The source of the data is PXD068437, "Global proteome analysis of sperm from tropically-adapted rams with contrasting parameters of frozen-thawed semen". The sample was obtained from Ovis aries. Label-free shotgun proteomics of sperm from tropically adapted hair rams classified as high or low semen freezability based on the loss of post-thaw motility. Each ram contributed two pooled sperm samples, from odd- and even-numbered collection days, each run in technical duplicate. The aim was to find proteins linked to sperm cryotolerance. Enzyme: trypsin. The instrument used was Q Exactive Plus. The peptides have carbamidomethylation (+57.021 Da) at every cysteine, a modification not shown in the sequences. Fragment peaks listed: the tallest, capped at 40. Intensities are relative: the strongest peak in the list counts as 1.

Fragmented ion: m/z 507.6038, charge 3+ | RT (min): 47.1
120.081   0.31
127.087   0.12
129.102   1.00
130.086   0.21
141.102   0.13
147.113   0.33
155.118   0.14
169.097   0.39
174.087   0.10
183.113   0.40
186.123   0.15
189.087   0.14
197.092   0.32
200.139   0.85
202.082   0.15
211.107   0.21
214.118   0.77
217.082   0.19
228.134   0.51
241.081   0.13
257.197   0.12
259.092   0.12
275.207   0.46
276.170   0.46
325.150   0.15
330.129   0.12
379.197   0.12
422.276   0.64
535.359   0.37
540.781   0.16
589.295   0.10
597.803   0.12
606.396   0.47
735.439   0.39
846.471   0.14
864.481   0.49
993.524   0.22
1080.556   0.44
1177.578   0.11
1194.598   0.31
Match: VNLNSEEEALFKK (confidence 99%)
Modified residues: none
Molecular formula: C67H109N17O23
Precursor error: +0.9 ppm
Intensity explained: 86%
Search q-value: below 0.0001
Protein: Lactate dehydrogenase C (LDHC, A0AC11EIN3)
Position in protein: 306-318
Order taken from the database: V1-N2
Explained peaks: 120.081 is immonium F; 129.102 is y1-H2O; 130.086 is y1-NH3; 147.113 is y1; 174.087 is int(NS-CO); 186.123 is a2; 189.087 is int(SE-CO); 197.092 is b2-NH3; 200.139 is int(NL-CO); 202.082 is int(NS); 214.118 is b2; 217.082 is int(SE); 228.134 is int(NL); 241.081 is int(EE-H2O); 257.197 is y2-H2O; 259.092 is int(EE); 275.207 is y2; 276.170 is int(FK); 330.129 is int(EEA); 422.276 is y3; 535.359 is y4; 540.781 is y9 2+; 589.295 is y10-NH3 2+; 597.803 is y10 2+; 606.396 is y5; 735.439 is y6; 846.471 is y7-H2O; 864.481 is y7; 993.524 is y8; 1080.556 is y9; 1177.578 is y10-NH3; 1194.598 is y10